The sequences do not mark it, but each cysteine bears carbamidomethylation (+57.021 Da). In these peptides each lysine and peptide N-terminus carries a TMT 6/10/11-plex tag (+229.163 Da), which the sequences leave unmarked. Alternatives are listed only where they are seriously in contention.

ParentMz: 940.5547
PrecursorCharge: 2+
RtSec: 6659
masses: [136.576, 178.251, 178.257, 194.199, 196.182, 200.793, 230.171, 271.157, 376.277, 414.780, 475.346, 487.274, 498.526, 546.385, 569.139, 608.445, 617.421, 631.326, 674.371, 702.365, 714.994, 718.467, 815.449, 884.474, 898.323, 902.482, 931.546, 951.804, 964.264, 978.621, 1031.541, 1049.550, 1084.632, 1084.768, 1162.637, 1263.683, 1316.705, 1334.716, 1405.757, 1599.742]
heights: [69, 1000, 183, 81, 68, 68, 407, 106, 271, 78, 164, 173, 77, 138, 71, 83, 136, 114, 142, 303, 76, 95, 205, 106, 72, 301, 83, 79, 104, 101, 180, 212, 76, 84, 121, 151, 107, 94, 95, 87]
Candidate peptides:
1) AGESGALSFITAAVK, 0.99
Chemical formula: C79[13C]8H144N18[15N]2O25; Calculated monoisotopic mass: 1879.0821 Da; Matched intensity: 60%; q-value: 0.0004; Protein match: Citrate transporter (Dhaf_1314, B8G252); Residues: 339-353; Organism: Desulfitobacterium hafniense; Order taken from the database: A1-E3, S4-G5
Peak annotations: 230.171 -> intact tag, 376.277 -> y_1, 475.346 -> y_2, 487.274 -> b_3, 546.385 -> y_3, 617.421 -> y_4, 631.326 -> b_5, 674.371 -> a_6, 702.365 -> b_6, 718.467 -> y_5, 815.449 -> b_7, 884.474 -> b_8-H2O, 902.482 -> b_8, 931.546 -> prec-H2O++, 978.621 -> y_7, 1031.541 -> b_9-H2O, 1049.550 -> b_9, 1162.637 -> b_10, 1263.683 -> b_11, 1316.705 -> b_12-H2O, 1334.716 -> b_12, 1405.757 -> b_13

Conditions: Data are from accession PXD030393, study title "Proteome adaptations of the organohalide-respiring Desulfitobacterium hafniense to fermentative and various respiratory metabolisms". The sample was taken from Desulfitobacterium hafniense DCB-2. Recorded for this sample: strain: DCB-2; material: cells; extract: OFF-Gel peptide fraction; fraction: 04. Digestion of the proteins employed trypsin. Fragment spectra were generated by HCD and measured on Orbitrap Fusion Lumos.